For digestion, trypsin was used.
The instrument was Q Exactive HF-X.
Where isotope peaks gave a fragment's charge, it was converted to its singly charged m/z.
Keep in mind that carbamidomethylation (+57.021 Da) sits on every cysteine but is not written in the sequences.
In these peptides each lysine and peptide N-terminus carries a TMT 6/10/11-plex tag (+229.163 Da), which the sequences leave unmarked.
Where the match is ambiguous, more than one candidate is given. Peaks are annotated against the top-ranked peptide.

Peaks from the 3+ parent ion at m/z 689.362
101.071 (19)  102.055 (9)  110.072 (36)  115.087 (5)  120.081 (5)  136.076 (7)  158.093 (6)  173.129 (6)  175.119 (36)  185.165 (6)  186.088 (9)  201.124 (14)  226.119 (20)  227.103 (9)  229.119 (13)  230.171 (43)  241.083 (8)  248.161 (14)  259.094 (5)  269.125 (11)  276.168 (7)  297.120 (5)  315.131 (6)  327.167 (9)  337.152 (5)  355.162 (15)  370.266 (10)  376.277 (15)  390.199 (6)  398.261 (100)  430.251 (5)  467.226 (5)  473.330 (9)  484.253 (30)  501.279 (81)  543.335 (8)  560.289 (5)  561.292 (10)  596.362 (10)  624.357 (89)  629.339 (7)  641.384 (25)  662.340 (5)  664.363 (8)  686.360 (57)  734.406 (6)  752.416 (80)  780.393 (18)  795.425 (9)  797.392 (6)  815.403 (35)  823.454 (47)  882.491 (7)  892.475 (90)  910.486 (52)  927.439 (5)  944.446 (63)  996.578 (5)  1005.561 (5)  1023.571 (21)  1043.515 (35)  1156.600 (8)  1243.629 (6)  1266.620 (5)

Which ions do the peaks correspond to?
175.119 y(1) +R | 276.168 y(2) +T | 501.279 y(4) +PQ | 629.339 y(5) +Q | 686.360 y(6) +G | 815.403 y(7) +E | 944.446 y(8) +E | 1043.515 y(9) +V | 1156.600 y(10) +L | 1243.629 y(11) +S | 398.261 b(2) +PA | 624.357 b(4) +PE | 752.416 b(5) +Q | 823.454 b(6) +A | 910.486 b(7) +S | 1023.571 b(8) +L | 158.093 y(1)-17 | 484.253 y(4)-17 | 797.392 y(7)-18 | 734.406 b(5)-18 | 892.475 b(7)-18 | 1005.561 b(8)-18 | 370.266 a(2) | 596.362 a(4) | 882.491 a(7) | 173.129 internal SL-28 | 186.088 internal GQ | 201.124 internal SL | 226.119 internal QP | 227.103 internal PE | 229.119 internal VE | 241.083 internal EE-18 | 259.094 internal EE | 297.120 internal EGQ-18 | 315.131 internal EGQ | 327.167 internal PQT | 337.152 internal PEQ-18 | 355.162 internal PEQ | 101.071 immonium Q | 102.055 immonium E | 230.171 intact tag

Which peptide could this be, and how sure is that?
PAPEQASLVEEGQPQTR
Reliability: 99%

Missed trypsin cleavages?
No, none.

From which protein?
Plakophilin-4 (PKP4, Q99569), residues 2 to 18.

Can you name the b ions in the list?
b2, b4, b5, b6, b7 and b8.

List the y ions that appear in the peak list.
y1, y2, y4, y5, y6, y7, y8, y9, y10 and y11.